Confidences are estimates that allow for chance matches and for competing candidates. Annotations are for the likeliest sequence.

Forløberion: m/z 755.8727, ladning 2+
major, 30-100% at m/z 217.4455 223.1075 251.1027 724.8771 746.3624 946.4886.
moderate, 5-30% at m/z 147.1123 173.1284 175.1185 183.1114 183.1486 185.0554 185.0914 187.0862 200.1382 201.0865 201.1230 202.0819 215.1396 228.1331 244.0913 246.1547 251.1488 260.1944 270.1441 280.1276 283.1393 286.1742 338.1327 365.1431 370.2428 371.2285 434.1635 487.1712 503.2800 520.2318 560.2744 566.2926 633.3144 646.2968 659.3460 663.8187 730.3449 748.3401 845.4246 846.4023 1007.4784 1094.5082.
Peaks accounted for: y1 147.1123, y2 260.1944, y4 503.2800, y6 746.3624, y7 845.4246, y8 946.4886, b2 251.1027, b3 338.1327, y3-H2O 370.2428, y3-NH3 371.2285, b4-H2O 434.1635, b7-NH3 748.3401, a2 223.1075, internal TV-CO 173.1284, internal TV-H2O 183.1114, internal NI-CO 200.1382, internal TV 201.1230, internal SN 202.0819, internal IT 215.1396, internal NI 228.1331, internal NE 244.0913, internal YSN 365.1431
Top candidate: SYSNITVNEDQIK (0.99)
PTMs: none
Theoretical neutral mass: 1509.7311 Da
Matched intensity: 58%
Protein: A-kinase anchor protein 9 (AKAP9, Q99996)
Residues: 477-489

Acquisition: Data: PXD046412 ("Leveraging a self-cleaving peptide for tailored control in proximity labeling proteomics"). In terms of species, the sample is from Homo sapiens. Recorded for this sample: material: cells; extract: streptavidin pull-down of biotinylated proteins. The enzyme used for digestion was trypsin. Tandem mass spectra were obtained on Q Exactive HF. These are deconvoluted peaks, so an ion of higher charge, the precursor included, can appear at its 1+ m/z.